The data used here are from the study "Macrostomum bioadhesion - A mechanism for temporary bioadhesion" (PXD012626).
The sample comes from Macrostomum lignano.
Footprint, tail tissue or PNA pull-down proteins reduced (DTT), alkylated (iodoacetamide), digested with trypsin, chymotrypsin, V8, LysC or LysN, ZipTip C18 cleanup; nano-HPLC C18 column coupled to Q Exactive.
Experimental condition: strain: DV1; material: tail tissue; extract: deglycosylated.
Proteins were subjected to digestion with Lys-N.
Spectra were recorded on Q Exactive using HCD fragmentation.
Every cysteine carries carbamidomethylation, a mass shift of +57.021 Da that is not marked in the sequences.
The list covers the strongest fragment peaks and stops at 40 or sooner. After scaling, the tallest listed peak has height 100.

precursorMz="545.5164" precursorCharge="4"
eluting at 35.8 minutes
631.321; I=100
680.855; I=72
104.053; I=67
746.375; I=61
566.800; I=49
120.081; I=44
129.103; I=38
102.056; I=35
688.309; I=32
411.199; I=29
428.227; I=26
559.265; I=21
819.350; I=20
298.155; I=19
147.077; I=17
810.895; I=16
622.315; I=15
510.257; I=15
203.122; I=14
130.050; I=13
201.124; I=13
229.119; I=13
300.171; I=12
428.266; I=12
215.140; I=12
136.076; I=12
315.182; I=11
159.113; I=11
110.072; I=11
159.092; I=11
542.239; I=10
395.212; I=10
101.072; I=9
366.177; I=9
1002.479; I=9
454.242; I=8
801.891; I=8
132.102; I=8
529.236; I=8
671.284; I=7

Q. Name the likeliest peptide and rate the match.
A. KGQNMEMVELTERARQMQ (confidence 99%)

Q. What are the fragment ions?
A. 101.072 imm(Q) | 102.056 imm(E) | 104.053 imm(M) | 130.050 y1-NH3 | 147.077 y1 | 201.124 internal VE-CO | 215.140 internal LT | 229.119 internal VE | 395.212 y6++ | 411.199 b4-NH3 | 428.227 b4 | 454.242 y11+++ | 510.257 y8++ | 542.239 b5-NH3 | 559.265 b5 | 566.800 y9++ | 622.315 y10-H2O++ | 631.321 y10++ | 671.284 b6-NH3 | 680.855 y11++ | 688.309 b6 | 746.375 y12++ | 801.891 y13-H2O++ | 810.895 y13++ | 819.350 b7 | 1002.479 y8-NH3

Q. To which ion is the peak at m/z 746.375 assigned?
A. The m/z 746.375 peak is y12++, meaning the last 12 residues (MVELTERARQMQ), charge 2+.

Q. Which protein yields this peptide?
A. Troponin T, skeletal muscle (A0A1I8IF94), residues 910 to 927 (shared; other genes: 4).

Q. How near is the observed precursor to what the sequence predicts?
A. theoretical_mz=545.5159; error=+1.0 ppm.

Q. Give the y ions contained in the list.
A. y1, y6, y8, y9, y10, y11, y12 and y13.